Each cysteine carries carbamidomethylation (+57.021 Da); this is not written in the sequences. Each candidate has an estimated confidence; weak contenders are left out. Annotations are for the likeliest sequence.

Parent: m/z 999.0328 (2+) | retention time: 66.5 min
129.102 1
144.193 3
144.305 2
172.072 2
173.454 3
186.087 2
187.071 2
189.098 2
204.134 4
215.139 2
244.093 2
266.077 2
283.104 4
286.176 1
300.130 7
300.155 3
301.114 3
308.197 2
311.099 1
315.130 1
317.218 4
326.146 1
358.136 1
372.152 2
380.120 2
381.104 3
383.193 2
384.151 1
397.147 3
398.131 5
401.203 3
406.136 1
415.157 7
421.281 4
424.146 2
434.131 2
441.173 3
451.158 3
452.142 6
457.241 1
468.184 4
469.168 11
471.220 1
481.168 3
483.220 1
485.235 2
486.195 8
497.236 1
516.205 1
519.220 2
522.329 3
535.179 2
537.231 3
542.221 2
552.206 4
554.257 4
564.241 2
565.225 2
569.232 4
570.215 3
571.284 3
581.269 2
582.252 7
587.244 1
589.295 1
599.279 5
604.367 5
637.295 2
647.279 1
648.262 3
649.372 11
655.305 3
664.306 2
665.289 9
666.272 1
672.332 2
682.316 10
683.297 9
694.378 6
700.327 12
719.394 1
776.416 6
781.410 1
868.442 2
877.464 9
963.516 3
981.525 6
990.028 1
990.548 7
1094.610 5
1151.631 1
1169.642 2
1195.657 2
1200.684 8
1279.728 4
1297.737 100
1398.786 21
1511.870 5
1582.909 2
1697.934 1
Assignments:
m/z 204.134: y2+
m/z 317.218: y3+
m/z 604.367: y6+
m/z 719.394: y7+
m/z 776.416: y8+
m/z 877.464: y9+
m/z 990.548: y10+
m/z 1200.684: y12+
m/z 1297.737: y13+
m/z 649.372: y13++
m/z 1398.786: y14+
m/z 1511.870: y15+
m/z 1582.909: y16+
m/z 1697.934: y17+
m/z 172.072: b2+
m/z 300.130: b3+
m/z 415.157: b4+
m/z 486.195: b5+
m/z 599.279: b6+
m/z 700.327: b7+
m/z 129.102: y1-H2O+
m/z 1279.728: y13-H2O+
m/z 283.104: b3-NH3+
m/z 397.147: b4-H2O+
m/z 398.131: b4-NH3+
m/z 468.184: b5-H2O+
m/z 469.168: b5-NH3+
m/z 581.269: b6-H2O+
m/z 582.252: b6-NH3+
m/z 682.316: b7-H2O+
m/z 683.297: b7-NH3+
m/z 571.284: a6+
m/z 672.332: a7+
m/z 990.028: parent-H2O++
m/z 186.087: int(GQ)
m/z 187.071: int(DA)
m/z 215.139: int(LT)
m/z 244.093: int(QD)
m/z 286.176: int(ALT)
m/z 300.155: int(DAL)
m/z 301.114: int(GQD)
m/z 308.197: int(PPI)
m/z 315.130: int(QDA)
m/z 372.152: int(GQDA)
m/z 401.203: int(DALT)
m/z 421.281: int(PPII)
m/z 522.329: int(PPIIT)
Candidate: NGQDALTPPIITGDSSILGK
Posterior probability: 99%
Formula: C86H145N23O31; Share of listed intensity explained: 71%; Organism: Sulfurospirillum multivorans

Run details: Organisms in this study: Sulfurospirillum multivorans and Sulfurospirillum cavolei NBRC 109482. Proteomics of Sulfurospirillum multivorans and Sulfurospirillum cavolei to study fermentative hydrogen production. Cells were grown on pyruvate alone (fermentation) or pyruvate with fumarate as electron acceptor (respiration), and their proteomes were compared to identify the hydrogenase and enzymes involved in fermentation. For digestion, trypsin was used. Data were collected with HCD fragmentation on Orbitrap Fusion.